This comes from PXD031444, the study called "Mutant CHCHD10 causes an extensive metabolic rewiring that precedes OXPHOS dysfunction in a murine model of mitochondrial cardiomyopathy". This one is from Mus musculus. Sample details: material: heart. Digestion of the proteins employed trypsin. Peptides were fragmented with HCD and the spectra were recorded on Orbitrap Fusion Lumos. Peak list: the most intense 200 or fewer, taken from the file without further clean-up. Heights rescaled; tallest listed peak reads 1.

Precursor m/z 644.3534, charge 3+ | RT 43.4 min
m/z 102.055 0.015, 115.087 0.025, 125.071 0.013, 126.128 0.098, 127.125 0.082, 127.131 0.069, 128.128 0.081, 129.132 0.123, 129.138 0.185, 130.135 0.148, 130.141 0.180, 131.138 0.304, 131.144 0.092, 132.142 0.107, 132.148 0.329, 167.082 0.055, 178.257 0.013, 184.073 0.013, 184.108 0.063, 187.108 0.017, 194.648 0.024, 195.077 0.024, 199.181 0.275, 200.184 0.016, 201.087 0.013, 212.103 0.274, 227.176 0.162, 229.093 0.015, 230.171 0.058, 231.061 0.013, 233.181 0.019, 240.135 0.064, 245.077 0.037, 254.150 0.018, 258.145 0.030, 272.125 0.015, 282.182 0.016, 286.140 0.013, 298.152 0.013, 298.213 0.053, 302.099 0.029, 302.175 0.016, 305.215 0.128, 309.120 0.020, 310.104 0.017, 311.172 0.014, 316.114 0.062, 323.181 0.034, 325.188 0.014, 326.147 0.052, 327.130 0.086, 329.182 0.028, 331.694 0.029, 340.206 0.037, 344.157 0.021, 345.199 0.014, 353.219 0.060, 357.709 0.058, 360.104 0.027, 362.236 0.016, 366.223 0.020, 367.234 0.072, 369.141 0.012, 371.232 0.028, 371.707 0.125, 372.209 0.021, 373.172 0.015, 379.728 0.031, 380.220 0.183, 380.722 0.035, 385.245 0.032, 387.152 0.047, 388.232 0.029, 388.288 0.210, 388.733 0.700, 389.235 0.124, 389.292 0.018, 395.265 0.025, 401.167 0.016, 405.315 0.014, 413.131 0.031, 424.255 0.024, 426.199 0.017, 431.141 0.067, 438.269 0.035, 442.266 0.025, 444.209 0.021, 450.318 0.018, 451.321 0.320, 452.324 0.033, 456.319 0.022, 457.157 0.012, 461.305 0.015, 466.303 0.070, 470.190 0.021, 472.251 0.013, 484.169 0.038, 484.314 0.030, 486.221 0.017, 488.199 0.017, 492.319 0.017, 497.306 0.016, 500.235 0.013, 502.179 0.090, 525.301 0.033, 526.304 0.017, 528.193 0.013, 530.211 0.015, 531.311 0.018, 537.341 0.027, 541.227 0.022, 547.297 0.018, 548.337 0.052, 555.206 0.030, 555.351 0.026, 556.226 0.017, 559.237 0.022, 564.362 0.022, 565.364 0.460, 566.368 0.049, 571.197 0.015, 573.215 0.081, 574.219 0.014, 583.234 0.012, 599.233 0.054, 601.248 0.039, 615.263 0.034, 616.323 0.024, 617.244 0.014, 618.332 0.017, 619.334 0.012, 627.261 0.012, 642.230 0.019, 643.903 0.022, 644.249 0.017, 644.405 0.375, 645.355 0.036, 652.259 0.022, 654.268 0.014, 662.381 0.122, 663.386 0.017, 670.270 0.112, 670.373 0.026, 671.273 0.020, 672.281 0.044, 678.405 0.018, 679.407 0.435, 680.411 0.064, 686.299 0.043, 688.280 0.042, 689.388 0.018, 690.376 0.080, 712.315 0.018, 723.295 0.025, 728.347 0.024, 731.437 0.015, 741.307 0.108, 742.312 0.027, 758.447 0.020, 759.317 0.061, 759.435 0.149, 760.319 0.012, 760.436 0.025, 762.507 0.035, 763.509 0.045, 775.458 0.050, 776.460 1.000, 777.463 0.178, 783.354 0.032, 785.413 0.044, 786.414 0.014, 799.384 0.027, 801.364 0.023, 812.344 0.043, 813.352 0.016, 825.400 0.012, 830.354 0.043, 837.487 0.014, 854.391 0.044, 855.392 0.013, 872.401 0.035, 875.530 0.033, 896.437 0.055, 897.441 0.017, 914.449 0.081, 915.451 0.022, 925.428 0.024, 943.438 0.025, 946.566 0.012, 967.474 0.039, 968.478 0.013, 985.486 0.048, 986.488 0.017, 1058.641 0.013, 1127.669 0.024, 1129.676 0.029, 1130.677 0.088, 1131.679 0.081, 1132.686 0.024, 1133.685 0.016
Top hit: LIASVADDEAAVPNNK[+304.2071]
Assignment confidence: 0.99
Molecular formula: C77[13C]7H140N20[15N]2O29 | Calculated monoisotopic mass: 1930.0332 Da | Precursor mass error: +2.7 ppm | Bonds covered: 14 of 15 | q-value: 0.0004 | Protein: L-lactate dehydrogenase B chain (Ldhb, P16125) | Residues: 8-23
Peak labels:
m/z 451.32: y1
m/z 565.36: y2
m/z 679.41: y3
m/z 340.21: y3^2
m/z 776.46: y4
m/z 388.73: y4^2
m/z 875.53: y5
m/z 438.27: y5^2
m/z 946.57: y6
m/z 227.18: b2
m/z 298.21: b3
m/z 385.25: b4
m/z 484.31: b5
m/z 555.35: b6
m/z 670.37: b7
m/z 785.41: b8
m/z 914.45: b9
m/z 985.49: b10
m/z 548.34: y2-NH3
m/z 662.38: y3-NH3
m/z 331.69: y3-NH3^2
m/z 758.45: y4-H2O
m/z 759.44: y4-NH3
m/z 380.22: y4-NH3^2
m/z 367.23: b4-H2O
m/z 466.30: b5-H2O
m/z 537.34: b6-H2O
m/z 896.44: b9-H2O
m/z 967.47: b10-H2O
m/z 199.18: a2
m/z 456.32: a5
m/z 184.11: internal PN-CO
m/z 187.11: internal SV
m/z 201.09: internal EA
m/z 212.10: internal PN
m/z 229.09: internal NN
m/z 231.06: internal DD
m/z 240.14: internal ASV-H2O
m/z 245.08: internal DE
m/z 258.15: internal ASV
m/z 272.13: internal EAA
m/z 286.14: internal VAD
m/z 302.10: internal ADD
m/z 311.17: internal VPN
m/z 316.11: internal DEA
m/z 326.15: internal PNN
m/z 329.18: internal ASVA
m/z 360.10: internal DDE
m/z 371.23: internal IASV
m/z 373.17: internal SVAD
m/z 387.15: internal DEAA
m/z 401.17: internal VADD
m/z 431.14: internal ADDE
m/z 102.06: immonium E
m/z 305.22: whole tag
m/z 126.13: reporter
m/z 127.13: reporter
m/z 127.13: reporter
m/z 128.13: reporter
m/z 129.13: reporter
m/z 129.14: reporter
m/z 130.14: reporter
m/z 130.14: reporter
m/z 131.14: reporter
m/z 131.14: reporter
m/z 132.14: reporter
m/z 132.15: reporter
m/z 200.18: a2+i
m/z 380.72: y4-NH3^2+i
m/z 389.24: y4^2+i
m/z 452.32: y1+i
m/z 566.37: y2+i
m/z 663.39: y3-NH3+i
m/z 680.41: y3+i
m/z 760.44: y4-NH3+i
m/z 777.46: y4+i
m/z 786.41: b8+i
m/z 897.44: b9-H2O+i
m/z 915.45: b9+i
m/z 968.48: b10-H2O+i
m/z 986.49: b10+i